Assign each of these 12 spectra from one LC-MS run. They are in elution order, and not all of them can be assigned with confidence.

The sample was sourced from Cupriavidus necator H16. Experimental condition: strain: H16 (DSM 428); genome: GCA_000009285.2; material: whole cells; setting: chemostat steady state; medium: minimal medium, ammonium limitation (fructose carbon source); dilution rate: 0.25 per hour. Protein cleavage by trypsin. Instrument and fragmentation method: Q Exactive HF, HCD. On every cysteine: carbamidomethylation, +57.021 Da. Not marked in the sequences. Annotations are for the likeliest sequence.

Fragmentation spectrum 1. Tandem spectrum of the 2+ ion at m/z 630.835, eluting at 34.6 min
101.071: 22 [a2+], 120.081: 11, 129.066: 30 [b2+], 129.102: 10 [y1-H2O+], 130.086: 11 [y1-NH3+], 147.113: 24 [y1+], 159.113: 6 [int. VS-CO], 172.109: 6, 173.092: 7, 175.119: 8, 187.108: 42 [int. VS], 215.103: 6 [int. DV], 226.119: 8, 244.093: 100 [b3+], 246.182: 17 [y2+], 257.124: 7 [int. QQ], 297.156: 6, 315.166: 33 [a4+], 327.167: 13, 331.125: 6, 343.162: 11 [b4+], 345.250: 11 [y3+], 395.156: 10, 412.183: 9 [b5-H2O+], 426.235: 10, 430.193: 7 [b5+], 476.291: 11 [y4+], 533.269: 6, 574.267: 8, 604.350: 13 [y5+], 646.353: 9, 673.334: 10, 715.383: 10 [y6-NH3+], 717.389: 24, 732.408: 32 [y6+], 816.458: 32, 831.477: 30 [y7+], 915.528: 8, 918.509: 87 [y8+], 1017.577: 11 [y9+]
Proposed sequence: GADVSVQQMVVK
Probability correct: 0.99

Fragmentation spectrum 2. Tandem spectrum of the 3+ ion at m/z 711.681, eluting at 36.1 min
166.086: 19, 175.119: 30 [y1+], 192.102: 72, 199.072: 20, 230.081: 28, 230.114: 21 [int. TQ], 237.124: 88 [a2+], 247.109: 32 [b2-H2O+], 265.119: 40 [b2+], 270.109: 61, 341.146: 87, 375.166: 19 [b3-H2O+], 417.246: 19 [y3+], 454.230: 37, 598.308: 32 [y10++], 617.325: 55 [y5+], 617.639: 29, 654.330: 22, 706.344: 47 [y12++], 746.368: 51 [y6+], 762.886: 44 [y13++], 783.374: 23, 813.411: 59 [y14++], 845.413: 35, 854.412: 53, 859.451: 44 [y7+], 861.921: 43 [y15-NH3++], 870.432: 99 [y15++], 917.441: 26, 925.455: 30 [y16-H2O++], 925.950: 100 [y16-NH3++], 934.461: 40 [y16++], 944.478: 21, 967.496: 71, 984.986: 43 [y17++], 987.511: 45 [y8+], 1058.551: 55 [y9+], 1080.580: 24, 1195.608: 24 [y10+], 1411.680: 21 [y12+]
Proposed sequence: YTQNTLTDHAQLEAELER isolated at M+1
Probability correct: 0.99

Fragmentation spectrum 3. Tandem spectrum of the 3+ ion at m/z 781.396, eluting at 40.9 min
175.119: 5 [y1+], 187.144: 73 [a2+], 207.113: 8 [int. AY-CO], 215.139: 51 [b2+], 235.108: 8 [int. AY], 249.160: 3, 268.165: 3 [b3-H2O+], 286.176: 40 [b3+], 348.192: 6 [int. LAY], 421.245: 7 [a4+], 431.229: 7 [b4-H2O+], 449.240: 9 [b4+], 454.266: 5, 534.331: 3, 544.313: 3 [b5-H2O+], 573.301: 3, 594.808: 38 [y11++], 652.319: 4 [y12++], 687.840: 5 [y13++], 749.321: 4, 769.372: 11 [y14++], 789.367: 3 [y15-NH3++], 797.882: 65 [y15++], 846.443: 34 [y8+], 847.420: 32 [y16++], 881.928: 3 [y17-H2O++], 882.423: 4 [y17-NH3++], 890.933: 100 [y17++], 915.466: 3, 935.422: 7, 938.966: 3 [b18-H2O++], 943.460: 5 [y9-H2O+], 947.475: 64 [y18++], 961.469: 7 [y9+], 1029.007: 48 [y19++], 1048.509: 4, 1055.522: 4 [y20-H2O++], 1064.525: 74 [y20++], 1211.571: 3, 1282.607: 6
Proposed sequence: TLAYLSVGYADARN[Deamidated]GQNVSVSR
Probability correct: 0.99

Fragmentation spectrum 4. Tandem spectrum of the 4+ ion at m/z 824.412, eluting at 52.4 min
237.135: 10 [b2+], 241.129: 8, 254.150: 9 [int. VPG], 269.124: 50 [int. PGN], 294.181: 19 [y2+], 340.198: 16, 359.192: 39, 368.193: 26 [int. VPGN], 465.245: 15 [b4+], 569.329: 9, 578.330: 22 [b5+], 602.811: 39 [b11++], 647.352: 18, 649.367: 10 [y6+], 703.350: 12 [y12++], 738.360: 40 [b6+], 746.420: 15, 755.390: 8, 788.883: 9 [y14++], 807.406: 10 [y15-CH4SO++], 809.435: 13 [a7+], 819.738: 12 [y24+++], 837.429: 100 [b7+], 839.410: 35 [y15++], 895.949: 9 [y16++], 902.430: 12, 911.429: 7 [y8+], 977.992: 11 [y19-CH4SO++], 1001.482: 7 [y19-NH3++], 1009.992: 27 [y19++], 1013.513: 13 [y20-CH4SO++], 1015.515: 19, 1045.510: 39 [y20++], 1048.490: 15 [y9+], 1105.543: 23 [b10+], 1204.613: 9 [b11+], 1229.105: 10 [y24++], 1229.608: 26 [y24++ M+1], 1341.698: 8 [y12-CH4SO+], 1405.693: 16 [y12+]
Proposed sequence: HVDILCVPGNVAGGNITGNPFLHM[Oxidation]DGQAVFK isolated at M+1
Probability correct: 0.99

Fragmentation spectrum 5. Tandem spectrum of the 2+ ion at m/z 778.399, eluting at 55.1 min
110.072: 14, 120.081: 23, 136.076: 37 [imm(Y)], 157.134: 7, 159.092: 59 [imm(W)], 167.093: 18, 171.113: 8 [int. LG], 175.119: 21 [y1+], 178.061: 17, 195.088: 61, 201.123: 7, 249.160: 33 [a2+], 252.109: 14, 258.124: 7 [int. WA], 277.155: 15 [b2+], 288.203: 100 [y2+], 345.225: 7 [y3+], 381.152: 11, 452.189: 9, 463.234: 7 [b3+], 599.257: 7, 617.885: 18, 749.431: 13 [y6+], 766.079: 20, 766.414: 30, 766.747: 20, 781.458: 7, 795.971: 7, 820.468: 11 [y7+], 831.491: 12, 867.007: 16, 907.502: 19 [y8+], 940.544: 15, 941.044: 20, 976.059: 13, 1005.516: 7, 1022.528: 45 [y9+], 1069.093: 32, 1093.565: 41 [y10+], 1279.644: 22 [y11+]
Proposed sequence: YLWAN[Deamidated]SAYQLGLR
Probability correct: 0.99

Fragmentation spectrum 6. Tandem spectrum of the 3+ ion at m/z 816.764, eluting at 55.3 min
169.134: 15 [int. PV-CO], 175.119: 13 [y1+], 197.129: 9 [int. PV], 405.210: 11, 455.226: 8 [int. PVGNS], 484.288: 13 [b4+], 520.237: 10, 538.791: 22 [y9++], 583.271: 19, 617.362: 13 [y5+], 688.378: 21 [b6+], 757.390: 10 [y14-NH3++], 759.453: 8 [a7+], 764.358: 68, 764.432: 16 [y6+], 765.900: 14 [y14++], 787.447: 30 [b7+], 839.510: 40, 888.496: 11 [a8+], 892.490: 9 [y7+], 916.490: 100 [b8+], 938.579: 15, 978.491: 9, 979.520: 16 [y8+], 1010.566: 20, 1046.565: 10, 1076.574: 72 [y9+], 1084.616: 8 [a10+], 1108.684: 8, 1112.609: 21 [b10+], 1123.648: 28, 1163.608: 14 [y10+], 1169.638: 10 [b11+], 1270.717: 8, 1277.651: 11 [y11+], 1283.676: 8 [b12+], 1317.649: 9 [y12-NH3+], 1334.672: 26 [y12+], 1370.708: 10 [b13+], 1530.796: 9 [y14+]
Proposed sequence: RLVDFGVEPVGNSPSQFSELLR isolated at M+2
Probability correct: 0.99

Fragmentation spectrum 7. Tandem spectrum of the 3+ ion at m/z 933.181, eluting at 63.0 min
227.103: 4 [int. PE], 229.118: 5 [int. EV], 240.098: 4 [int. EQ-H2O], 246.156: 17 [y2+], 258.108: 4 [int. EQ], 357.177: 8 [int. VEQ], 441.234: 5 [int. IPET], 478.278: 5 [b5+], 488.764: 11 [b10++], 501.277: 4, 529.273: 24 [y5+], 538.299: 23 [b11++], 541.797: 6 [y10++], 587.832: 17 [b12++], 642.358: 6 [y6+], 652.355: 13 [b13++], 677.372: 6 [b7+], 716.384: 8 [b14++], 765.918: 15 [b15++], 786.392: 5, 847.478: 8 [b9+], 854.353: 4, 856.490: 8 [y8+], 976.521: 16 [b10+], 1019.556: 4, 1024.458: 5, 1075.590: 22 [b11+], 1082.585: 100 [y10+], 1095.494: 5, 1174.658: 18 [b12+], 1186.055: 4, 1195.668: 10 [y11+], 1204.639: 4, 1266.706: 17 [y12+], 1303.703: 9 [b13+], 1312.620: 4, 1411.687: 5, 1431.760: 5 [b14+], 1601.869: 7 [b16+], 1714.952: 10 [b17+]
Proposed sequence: HGALVAQGIEVVEQVAIPETLIPADAR isolated at M+1
Probability correct: 0.99

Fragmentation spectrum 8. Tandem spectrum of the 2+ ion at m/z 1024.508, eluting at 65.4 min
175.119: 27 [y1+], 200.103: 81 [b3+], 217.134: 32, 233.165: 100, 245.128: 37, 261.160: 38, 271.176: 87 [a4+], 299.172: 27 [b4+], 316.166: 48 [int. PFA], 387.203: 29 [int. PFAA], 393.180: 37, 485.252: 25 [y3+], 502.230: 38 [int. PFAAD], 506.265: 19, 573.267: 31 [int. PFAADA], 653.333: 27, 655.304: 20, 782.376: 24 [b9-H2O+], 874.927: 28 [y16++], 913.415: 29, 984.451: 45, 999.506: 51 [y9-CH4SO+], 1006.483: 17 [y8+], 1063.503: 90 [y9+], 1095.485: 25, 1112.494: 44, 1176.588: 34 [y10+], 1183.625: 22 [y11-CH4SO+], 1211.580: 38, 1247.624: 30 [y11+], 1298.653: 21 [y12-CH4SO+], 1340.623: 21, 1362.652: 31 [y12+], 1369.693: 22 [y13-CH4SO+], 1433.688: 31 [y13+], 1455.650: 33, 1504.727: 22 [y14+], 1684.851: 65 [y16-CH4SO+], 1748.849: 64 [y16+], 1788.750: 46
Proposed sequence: AAGVPFAADAIGGM[Oxidation]FGIYFR isolated at M+1
Probability correct: 0.99

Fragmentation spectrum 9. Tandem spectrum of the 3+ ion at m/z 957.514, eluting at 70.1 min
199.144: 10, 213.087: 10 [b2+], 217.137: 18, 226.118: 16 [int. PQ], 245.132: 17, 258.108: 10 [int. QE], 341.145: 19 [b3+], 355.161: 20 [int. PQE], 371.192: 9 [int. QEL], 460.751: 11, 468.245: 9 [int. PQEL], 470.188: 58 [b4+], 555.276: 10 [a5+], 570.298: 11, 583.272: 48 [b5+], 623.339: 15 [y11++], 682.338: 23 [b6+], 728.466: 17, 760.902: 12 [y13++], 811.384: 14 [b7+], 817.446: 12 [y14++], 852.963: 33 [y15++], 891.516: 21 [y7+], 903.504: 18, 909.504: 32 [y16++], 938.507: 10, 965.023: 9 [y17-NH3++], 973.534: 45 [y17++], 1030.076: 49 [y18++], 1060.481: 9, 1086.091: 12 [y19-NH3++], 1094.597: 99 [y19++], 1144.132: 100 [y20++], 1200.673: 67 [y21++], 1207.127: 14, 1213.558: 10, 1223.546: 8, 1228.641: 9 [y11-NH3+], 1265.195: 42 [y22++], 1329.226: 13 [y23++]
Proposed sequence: DPQELVELQIALFQPAADNVLAYRR isolated at M+1
Probability correct: 0.99

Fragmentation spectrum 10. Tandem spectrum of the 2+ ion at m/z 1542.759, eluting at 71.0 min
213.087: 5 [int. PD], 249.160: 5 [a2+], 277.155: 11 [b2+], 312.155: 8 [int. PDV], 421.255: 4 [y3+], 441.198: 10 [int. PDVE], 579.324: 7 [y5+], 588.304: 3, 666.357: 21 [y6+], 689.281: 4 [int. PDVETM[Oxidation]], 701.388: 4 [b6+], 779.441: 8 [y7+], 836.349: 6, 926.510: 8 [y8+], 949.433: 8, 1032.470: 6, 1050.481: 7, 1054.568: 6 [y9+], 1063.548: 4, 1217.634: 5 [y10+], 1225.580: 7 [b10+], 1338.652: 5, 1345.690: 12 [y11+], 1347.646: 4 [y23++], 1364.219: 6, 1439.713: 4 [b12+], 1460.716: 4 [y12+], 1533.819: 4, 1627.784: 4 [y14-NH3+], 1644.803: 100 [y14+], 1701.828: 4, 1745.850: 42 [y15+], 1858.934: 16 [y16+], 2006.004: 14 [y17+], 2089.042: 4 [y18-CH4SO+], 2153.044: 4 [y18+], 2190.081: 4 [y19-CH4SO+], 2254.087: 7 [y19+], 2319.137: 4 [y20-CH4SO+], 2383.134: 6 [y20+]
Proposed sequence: YLLPDVETM[Oxidation]FLTPSDQYQFISGTFVR isolated at M+1
Probability correct: 0.99

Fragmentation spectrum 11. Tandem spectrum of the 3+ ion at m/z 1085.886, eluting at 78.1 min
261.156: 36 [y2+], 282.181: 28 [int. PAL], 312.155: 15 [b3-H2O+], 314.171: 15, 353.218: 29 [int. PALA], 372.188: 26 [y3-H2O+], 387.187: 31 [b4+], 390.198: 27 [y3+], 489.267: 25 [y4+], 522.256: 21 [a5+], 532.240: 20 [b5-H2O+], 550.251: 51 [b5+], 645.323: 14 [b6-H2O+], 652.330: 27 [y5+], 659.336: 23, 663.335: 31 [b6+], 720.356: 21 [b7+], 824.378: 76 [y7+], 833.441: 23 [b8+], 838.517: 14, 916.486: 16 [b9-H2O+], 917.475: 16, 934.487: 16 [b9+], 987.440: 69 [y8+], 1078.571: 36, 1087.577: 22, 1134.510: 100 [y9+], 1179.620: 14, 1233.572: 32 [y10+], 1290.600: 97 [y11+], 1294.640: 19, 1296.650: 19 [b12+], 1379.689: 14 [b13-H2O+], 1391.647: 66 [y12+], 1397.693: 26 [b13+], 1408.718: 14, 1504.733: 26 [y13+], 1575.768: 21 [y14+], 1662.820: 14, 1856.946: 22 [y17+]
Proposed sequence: DTLGYIGLTYQATPALALTGVFYGDYVENK isolated at M+2
Probability correct: 0.50
Next best: DTIGYIGLTYQATPALALTGVFYGDYVENK isolated at M+2 (confidence 0.50)
The I/L forms fit the peaks equally well.

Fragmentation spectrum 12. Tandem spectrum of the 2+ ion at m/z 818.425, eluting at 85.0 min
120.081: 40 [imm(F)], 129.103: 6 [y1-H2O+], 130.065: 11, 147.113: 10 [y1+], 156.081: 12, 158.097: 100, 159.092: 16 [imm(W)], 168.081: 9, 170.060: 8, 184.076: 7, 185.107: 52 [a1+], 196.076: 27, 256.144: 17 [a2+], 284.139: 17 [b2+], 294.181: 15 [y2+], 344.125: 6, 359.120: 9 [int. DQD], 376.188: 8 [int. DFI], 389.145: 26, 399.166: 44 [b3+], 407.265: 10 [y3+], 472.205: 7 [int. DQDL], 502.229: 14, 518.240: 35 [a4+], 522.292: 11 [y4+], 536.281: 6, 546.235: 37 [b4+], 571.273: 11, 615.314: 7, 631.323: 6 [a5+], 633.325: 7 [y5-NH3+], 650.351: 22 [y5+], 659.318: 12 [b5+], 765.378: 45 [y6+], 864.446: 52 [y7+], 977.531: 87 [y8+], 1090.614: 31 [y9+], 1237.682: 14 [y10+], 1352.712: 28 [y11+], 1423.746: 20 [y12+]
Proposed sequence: [Delta:H(2)C(2)]-WADFILVDQDLFK
Probability correct: 0.90